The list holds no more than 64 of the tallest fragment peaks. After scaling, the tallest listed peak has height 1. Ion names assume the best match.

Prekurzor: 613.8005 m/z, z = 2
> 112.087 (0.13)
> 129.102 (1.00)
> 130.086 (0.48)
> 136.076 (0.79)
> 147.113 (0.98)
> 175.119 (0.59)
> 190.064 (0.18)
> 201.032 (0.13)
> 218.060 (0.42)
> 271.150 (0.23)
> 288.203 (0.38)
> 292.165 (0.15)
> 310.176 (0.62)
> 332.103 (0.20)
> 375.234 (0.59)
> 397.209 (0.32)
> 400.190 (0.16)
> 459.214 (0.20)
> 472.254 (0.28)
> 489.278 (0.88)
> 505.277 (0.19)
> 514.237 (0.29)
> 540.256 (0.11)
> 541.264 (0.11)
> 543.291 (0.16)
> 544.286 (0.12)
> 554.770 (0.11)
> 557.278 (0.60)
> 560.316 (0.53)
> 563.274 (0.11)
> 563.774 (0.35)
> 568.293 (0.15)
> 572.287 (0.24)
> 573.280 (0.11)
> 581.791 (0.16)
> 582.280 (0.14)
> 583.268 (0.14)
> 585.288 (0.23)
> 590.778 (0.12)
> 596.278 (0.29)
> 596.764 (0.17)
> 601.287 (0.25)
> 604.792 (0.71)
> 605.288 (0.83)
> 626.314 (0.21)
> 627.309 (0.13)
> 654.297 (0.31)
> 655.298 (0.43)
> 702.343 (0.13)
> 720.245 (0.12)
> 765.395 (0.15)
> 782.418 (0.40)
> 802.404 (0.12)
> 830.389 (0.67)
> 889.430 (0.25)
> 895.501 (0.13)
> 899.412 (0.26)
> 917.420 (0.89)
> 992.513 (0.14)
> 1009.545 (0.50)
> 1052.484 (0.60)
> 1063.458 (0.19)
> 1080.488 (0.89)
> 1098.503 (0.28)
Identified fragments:
y1 +K	147.113
y2 +Y	310.176
y3 +S	397.209
y5 +TQ	626.314
y6 +R	782.418
y7 +I	895.501
y8 +N	1009.545
y8++	505.277
y9++ +C(cam)	585.288
b2 +GC(cam)	218.060
b3 +N	332.103
b5 +IR	601.287
b6 +T	702.343
b7 +Q	830.389
b8 +S	917.420
b8++	459.214
b9 +Y	1080.488
y1-H2O	129.102
y1-NH3	130.086
y2-H2O	292.165
y6-NH3	765.395
y8-NH3	992.513
b8-H2O	899.412
b9-NH3	1063.458
a2	190.064
a7	802.404
a8	889.430
p-H2O++	604.792
p-NH3++	605.288
Imm-R-NH3	112.087
Imm-Y	136.076
Plausible peptides:
* GC(cam)NIRTQSYK (confidence 99%)
Formula: C50H83N17O17S
Precursor mass error: -0.7 ppm
Share of listed intensity explained: 58%
Backbone bonds with an ion: 9 of 9
Neutral mass: 1225.586 Da
Stretches of unproven order: none

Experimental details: The sample: run type: standard. Fragmentation method: HCD. The sample consists of synthetic peptides.